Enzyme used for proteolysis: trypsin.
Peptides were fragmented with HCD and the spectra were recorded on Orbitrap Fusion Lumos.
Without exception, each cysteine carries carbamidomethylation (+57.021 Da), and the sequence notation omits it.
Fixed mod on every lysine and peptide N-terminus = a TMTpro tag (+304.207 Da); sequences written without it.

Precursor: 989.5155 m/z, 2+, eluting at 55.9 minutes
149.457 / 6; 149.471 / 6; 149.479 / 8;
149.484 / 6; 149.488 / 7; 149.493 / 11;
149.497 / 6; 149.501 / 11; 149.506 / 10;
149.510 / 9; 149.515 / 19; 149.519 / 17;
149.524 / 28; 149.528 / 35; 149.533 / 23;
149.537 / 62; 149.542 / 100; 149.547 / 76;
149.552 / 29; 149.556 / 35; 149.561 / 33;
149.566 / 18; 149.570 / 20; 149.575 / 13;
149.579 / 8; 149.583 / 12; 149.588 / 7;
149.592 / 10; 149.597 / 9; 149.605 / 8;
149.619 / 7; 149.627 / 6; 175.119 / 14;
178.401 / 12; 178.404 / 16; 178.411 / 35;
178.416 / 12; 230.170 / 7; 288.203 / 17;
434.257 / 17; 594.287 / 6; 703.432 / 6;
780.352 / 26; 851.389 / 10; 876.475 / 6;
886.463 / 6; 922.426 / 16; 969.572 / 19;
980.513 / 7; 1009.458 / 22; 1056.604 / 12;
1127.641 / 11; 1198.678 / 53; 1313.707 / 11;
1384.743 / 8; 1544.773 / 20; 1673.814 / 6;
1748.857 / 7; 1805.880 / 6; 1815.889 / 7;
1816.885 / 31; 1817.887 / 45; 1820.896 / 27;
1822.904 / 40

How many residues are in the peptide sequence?
It contains 16 residues.

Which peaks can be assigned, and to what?
1198.678 [y12], 780.352 [b4], 1009.458 [b7], 1544.773 [y15], 969.572 [y9], 288.203 [y2], 434.257 [b1], 922.426 [b6], 175.119 [y1], 1056.604 [y10], 1127.641 [y11], 1313.707 [y13], 851.389 [b5], 1384.743 [y14], 980.513 [parent-H2O^2], 594.287 [b2]

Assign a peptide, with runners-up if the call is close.
1. ECADAASPALSLAELR (confident, 99%)

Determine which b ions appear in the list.
b1, b2, b4, b5, b6 and b7.

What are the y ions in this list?
y1, y2, y9, y10, y11, y12, y13, y14 and y15.

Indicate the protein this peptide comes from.
Colorectal mutant cancer protein (MCC, P23508), residues 696 to 711.

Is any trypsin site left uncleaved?
No missed sites.